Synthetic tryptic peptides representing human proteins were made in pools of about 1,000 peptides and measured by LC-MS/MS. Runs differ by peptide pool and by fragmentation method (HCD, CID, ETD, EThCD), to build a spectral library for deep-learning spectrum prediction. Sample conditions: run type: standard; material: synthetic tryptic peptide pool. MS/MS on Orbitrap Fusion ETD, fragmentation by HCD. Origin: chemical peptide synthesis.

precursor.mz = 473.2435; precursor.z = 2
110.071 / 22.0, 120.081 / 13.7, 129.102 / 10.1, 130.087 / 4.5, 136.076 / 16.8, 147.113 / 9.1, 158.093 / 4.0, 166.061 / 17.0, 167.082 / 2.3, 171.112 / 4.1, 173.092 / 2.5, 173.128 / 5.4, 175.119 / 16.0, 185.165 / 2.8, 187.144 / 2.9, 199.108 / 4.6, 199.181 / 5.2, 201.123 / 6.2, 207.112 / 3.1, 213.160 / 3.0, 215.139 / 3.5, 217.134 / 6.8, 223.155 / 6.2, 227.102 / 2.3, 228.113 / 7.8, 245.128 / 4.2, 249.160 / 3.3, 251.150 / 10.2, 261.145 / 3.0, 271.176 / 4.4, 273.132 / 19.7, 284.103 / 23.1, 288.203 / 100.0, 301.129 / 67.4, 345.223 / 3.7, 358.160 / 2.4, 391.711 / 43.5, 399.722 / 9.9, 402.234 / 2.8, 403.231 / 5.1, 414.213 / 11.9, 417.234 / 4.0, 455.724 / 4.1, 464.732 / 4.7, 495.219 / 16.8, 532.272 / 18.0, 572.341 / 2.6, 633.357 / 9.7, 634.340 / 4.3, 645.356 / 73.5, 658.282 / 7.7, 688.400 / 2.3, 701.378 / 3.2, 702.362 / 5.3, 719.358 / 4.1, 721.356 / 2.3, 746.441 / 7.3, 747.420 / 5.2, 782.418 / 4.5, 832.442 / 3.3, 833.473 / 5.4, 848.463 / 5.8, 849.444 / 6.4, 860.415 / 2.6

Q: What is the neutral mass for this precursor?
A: Take the m/z, subtract 1.00728, multiply what remains by 2, and you get 944.472 Da.

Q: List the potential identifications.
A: YHLEDLR
Probability correct: 99%

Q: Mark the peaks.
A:
175.119: y1
288.203: y2
403.231: y3
532.272: y4
645.356: y5
782.418: y6
391.711: y6^2+
301.129: b2
414.213: b3
658.282: b5
158.093: y1-17
271.176: y2-17
273.132: a2
464.732: parent-17^2+
223.155: HL-28 internal
251.150: HL internal
358.160: LED internal
495.219: HLED internal
110.071: immonium H
136.076: immonium Y

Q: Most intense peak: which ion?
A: The peak at m/z 288.203 is the ion y2, which here means the last 2 residues (LR), charge 1+.

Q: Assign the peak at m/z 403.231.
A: m/z 403.231 corresponds to y3, i.e. the last 3 residues (DLR), charge 1+.

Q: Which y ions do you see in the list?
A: y1, y2, y3, y4, y5 and y6.

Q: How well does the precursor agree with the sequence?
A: The mass error is +0.9 ppm, as the calculated m/z is 473.2431.